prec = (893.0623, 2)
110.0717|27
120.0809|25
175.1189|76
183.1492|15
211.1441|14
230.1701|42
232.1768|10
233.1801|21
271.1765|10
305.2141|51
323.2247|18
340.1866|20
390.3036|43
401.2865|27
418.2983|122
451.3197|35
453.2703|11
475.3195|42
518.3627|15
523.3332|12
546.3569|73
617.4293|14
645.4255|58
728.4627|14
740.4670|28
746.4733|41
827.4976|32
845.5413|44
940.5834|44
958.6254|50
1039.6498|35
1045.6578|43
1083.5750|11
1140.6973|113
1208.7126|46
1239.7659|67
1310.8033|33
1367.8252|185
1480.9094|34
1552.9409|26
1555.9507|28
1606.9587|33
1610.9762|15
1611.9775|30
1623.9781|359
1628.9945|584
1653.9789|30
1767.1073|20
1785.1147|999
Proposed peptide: [TMTpro]-LGAVTVISPLELIR
Match confidence: confident, 99%
Mods: a TMTpro tag on the N-terminus
Monoisotopic mass: 1784.1096 Da
Backbone bonds with an ion: 10 of 13
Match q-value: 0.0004
Source protein: Mitochondrial glutathione transporter SLC25A39 (LOC103064516, A0A9F2NVT6)
Taxon: Python bivittatus
Neutral mass: 1784.110 Da
Stretches of unproven order: P9-E11
Fragment matches: y1 175.12, y3 401.29, y6 740.47, y7 827.50, y8 940.58, y9 1039.65, y10 1140.70, y11 1239.77, y12 1310.80, y13 1367.83, b1 418.30, b2 475.32, b3 546.36, b4 645.43, b5 746.47, b6 845.54, b7 958.63, b8 1045.66, y2-17 271.18, b5-18 728.46, a1 390.30, a3 518.36, a4 617.43, p 1785.11, internal-PLE 340.19, internal-PLEL 453.27, tag ion 305.21

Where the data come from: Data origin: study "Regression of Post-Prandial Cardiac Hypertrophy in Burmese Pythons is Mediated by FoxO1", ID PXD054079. The origin of the sample is Python bivittatus. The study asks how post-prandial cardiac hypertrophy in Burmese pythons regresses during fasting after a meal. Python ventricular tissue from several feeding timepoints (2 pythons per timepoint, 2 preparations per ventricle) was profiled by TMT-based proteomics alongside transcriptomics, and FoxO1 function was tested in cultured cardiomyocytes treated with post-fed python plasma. The peptides result from digestion with trypsin. These spectra were measured on Q Exactive HF-X. Where isotope peaks gave a fragment's charge, it was converted to its singly charged m/z.